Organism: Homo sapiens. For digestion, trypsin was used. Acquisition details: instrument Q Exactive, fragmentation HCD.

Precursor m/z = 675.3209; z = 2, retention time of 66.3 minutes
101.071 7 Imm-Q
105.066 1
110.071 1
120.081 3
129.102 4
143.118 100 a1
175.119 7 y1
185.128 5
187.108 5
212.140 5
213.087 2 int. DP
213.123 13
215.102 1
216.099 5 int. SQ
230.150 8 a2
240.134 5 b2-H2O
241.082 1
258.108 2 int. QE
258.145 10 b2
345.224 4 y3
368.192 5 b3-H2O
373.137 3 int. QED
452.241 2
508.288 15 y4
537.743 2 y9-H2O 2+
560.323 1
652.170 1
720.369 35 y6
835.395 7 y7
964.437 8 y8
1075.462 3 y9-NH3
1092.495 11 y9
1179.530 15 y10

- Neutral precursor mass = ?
  1348.627 Da, which is the difference m/z − 1.00728 multiplied by 2.

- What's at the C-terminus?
  The residue is arginine (R).

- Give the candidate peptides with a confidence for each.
  [+57.0215]-LSQEDPDYGIR (strong)

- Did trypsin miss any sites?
  None.

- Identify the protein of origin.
  Catalase (CAT, P04040), residues 253 to 263.